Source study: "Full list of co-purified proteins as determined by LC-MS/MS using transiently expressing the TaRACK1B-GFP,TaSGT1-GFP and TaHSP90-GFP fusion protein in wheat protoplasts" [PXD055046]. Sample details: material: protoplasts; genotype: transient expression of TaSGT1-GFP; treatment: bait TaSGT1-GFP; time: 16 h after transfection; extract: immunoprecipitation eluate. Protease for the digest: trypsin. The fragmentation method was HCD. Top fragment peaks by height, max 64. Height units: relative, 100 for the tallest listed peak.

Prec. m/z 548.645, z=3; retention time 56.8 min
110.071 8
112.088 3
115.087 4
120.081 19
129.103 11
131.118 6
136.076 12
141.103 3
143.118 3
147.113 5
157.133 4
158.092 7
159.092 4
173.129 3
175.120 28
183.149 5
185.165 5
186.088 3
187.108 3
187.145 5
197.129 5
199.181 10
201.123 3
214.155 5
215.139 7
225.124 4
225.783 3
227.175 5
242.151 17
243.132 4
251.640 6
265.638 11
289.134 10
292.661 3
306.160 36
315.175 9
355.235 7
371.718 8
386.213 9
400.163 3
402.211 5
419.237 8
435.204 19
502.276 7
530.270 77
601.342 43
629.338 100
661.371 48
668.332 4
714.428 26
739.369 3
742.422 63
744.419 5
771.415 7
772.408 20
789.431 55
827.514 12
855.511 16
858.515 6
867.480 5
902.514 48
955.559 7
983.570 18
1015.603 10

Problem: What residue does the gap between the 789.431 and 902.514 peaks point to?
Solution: Difference 113.083, in line with leucine or isoleucine (L/I) (residue mass 113.084).

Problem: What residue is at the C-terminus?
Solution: That is arginine (R).

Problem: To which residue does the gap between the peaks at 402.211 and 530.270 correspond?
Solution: The spacing of 128.059 matches glutamine (Q), whose residue mass is 128.059.

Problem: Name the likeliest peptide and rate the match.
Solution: RSTGQVLLQLLEMR [0.99]

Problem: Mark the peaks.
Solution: 629.34: b6, 530.27: b5, 742.42: b7, 789.43: y6, 661.37: y5, 902.51: y7, 601.34: a6, 306.16: y2, 175.12: y1, 714.43: a7, 772.41: y6-NH3, 435.20: y3, 983.57: b9, 242.15: internal LQ, 855.51: b8, 827.51: a8, 265.64: b5++, 199.18: internal LL-CO, 289.13: y2-NH3, 1015.60: y8, 315.18: b6++, 386.21: y6-H2O++, 371.72: b7++, 502.28: a5, 158.09: y1-NH3, 771.42: y6-H2O, 355.24: internal LLQ, 215.14: internal LE-CO, 402.21: b4, 214.16: internal LQ-CO, 227.18: internal LL, 744.42: y13++, 243.13: internal LE, 225.12: internal LE-H2O, 186.09: internal GQ, 112.09: immonium R-NH3

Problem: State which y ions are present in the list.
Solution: y1, y2, y3, y5, y6, y7, y8 and y13.

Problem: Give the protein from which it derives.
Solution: Small ribosomal subunit protein uS4c (rps4, Q95H61), residues 77 to 90; the same sequence is also encoded elsewhere (other genes: 5).

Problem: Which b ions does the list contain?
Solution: b4, b5, b6, b7, b8 and b9.